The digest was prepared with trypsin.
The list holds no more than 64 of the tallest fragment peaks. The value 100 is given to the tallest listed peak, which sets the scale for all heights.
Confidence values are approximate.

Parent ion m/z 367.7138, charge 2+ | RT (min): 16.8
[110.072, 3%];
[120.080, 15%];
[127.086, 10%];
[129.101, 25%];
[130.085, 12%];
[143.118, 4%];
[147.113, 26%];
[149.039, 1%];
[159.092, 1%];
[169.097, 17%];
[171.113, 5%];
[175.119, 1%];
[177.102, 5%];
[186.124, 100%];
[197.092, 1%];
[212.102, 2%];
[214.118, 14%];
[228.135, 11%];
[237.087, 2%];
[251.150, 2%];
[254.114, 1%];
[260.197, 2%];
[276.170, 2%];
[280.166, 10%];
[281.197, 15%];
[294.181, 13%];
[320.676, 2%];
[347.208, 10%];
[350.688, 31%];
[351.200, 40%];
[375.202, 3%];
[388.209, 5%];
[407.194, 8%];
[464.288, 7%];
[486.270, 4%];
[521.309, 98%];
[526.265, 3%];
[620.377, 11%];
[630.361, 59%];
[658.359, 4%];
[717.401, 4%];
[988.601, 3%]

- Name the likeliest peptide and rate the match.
  - NVGLGFK | 0.99

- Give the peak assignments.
  120.080 -> imm F, 129.101 -> y1-H2O, 130.085 -> y1-NH3, 143.118 -> GL-CO internal, 147.113 -> y1, 171.113 -> GL internal, 186.124 -> a2, 197.092 -> b2-NH3, 214.118 -> b2, 228.135 -> GLG internal, 254.114 -> b3-NH3, 276.170 -> y2-H2O, 294.181 -> y2, 351.200 -> y3, 375.202 -> GLGF internal, 464.288 -> y4, 521.309 -> y5, 620.377 -> y6

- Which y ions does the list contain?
  y1, y2, y3, y4, y5 and y6.

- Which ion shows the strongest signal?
  Peak at m/z 186.124, assigned a2: the first 2 residues (NV), charge 1+, minus CO.

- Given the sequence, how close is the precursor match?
  Calc. m/z 367.7134, error +1.1 ppm.